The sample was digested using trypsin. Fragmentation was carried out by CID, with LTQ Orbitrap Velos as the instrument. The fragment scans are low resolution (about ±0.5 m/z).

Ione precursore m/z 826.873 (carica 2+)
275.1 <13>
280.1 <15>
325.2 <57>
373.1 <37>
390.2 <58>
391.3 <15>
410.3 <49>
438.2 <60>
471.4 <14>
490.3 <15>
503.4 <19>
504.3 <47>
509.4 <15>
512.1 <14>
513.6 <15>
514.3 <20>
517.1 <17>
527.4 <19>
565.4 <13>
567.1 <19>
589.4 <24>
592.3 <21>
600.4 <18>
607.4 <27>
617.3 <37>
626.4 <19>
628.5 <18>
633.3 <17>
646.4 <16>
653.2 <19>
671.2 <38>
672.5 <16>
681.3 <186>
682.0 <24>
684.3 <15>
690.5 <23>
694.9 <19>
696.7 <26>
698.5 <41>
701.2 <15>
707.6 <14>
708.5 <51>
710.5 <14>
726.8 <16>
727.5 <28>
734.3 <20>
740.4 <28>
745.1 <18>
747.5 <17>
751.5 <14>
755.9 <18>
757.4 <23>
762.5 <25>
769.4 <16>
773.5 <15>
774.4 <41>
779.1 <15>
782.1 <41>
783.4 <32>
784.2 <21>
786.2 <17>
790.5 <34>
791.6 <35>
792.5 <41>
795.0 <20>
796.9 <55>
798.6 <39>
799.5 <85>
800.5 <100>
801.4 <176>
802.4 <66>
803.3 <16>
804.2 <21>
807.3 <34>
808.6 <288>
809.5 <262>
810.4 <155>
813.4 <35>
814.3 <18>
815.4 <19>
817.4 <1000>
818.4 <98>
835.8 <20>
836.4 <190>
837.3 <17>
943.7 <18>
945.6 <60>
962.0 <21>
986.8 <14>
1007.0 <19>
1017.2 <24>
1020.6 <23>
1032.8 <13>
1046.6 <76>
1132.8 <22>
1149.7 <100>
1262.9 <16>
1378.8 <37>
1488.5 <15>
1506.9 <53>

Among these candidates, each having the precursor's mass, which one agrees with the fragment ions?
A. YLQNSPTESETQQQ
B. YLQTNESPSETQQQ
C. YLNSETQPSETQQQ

Best fit: C

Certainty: 99%
What each peak is: 504.3 y4 | 589.4 b5-H2O | 607.4 b5 | 690.5 b6-H2O | 708.5 b6 | 799.5 y7-H2O | 800.5 y7-NH3 | 817.4 y7 | 818.4 y7 M+1 | 836.4 b7 | 837.3 b7 M+1 | 945.6 y8 | 1020.6 b9 | 1046.6 y9 | 1149.7 b10 | 1378.8 b12 | 1506.9 b13